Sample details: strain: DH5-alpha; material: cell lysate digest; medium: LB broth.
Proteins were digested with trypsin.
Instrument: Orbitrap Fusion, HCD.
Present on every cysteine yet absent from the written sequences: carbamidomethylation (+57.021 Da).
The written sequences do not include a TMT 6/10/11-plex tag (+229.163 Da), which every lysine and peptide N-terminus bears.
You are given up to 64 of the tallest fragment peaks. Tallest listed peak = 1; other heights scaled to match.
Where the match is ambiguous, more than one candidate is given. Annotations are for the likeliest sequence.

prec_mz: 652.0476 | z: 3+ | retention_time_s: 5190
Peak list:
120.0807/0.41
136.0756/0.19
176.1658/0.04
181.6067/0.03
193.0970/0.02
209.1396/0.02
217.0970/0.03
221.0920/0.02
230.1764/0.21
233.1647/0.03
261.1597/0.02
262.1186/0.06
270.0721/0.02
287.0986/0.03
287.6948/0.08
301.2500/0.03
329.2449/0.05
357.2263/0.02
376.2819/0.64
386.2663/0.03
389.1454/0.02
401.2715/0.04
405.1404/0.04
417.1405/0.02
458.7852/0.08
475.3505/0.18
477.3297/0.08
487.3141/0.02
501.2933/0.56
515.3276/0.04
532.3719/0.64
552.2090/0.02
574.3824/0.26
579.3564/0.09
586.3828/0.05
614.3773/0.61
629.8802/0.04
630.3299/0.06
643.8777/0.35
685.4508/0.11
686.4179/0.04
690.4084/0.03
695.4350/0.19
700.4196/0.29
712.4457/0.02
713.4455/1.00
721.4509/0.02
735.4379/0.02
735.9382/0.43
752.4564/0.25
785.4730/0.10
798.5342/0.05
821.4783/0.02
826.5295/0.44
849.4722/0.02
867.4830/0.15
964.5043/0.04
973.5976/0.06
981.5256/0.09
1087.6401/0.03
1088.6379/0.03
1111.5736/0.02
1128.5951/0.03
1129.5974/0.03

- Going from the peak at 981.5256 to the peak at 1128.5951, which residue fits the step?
  A residue mass of 147.0684, that of phenylalanine (F), matches the observed gap of 147.0695.

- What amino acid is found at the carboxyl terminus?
  That is lysine (K).

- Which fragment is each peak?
  y1 at 376.2819 | y2 at 475.3505 | y3 at 532.3719 | y4 at 695.4350 | y5 at 752.4564 | y6 at 867.4830 | y7 at 981.5256 | y8 at 1128.5951 | b1 at 329.2449 | b2 at 386.2663 | b3 at 501.2933 | b4 at 614.3773 | b5 at 713.4455 | b6 at 826.5295 | b7 at 973.5976 | b8 at 1087.6401 | y5-NH3 at 735.4379 | y6-H2O at 849.4722 | y7-NH3 at 964.5043 | y8-NH3 at 1111.5736 | a1 at 301.2500 | a4 at 586.3828 | a5 at 685.4508 | a6 at 798.5342 | internal GY-CO at 193.0970 | internal GY at 221.0920 | internal IF-CO at 233.1647 | internal IF at 261.1597 | internal FN at 262.1186 | internal NDG at 287.0986 | imm(F) at 120.0807 | imm(Y) at 136.0756 | b8 isotope at 1088.6379 | y8 isotope at 1129.5974

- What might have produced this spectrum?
  VGDIVIFNDGYGVK
Confidence: confident

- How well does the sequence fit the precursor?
  Compared with the calculated m/z (652.0398), the error amounts to +11.9 ppm.

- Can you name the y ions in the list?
  y1, y2, y3, y4, y5, y6, y7 and y8.

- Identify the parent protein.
  Co-chaperonin GroES (groES, P0A6G1), residues 61 to 74.

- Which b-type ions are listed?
  b1, b2, b3, b4, b5, b6, b7 and b8.